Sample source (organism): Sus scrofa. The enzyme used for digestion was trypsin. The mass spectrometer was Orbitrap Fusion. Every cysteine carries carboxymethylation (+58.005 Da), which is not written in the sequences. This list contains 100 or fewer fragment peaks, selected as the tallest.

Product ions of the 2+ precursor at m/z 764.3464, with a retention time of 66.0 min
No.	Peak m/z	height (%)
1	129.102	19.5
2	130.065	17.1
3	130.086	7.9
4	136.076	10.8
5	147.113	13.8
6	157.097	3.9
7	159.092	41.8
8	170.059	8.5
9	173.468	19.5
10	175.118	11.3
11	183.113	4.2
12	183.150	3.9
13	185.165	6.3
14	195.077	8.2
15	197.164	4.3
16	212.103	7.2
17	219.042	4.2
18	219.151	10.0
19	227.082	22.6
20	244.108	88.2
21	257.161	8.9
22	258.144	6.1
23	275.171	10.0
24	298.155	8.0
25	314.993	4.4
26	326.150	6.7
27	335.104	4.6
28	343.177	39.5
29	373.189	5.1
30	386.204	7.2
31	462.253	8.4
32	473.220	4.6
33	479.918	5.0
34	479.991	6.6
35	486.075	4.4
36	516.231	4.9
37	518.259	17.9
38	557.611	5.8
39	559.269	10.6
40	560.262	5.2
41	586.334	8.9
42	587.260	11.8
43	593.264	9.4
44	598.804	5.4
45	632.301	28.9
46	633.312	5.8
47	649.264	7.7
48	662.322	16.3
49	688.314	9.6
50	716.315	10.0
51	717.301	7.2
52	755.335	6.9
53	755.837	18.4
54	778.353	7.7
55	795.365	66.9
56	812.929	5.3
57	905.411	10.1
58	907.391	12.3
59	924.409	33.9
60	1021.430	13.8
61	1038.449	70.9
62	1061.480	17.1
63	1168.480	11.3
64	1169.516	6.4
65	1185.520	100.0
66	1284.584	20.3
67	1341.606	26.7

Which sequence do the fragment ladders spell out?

The 2+ precursor at m/z 764.3464 corresponds to a neutral mass of 1526.678 Da.

y ions: C-terminus first, starting mass water plus a proton (19.018):
y1 147.113: +128.095 = K
y2 275.171: +128.058 = Q
y4 518.259: +243.088 = tentatively D + Q, or E + N, or G + W, order unknown
y5 632.301: +114.042 = N
y6 795.365: +163.064 = Y
y7 924.409: +129.044 = E
y8 1038.449: +114.040 = N
y9 1185.520: +147.071 = F
y10 1284.584: +99.064 = V
y11 1341.606: +57.022 = G
Spacing between the final y ion and MH+: 186.08 = W

b-ion ladder, read starting at the N-terminus, from a single proton (1.007):
b2 244.108: +243.101 = tentatively D + Q, or E + N, or G + W, order unknown
b3 343.177: +99.069 = V

Reading, N- to C-terminus: WGVFNEYN<243.088>QK (unresolved stretches are given as masses).

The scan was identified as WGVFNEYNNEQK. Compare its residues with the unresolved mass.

243.088: NE, 243.086 by calculation
Whole peptide: calculated 1526.679 Da, measured 1526.678.

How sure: near certain, 99%
Peak assignments:
m/z 147.113: y_1
m/z 275.171: y_2
m/z 518.259: y_4
m/z 632.301: y_5
m/z 795.365: y_6
m/z 924.409: y_7
m/z 1038.449: y_8
m/z 1185.520: y_9
m/z 593.264: y_9^2
m/z 1284.584: y_10
m/z 1341.606: y_11
m/z 244.108: b_2
m/z 343.177: b_3
m/z 129.102: y_1-18
m/z 130.086: y_1-17
m/z 257.161: y_2-18
m/z 258.144: y_2-17
m/z 386.204: y_3-18
m/z 1021.430: y_8-17
m/z 587.260: b_5-17
m/z 755.335: parent-18^2
m/z 755.837: parent-17^2
m/z 157.097: int GV
m/z 136.076: Imm-Y
m/z 159.092: Imm-W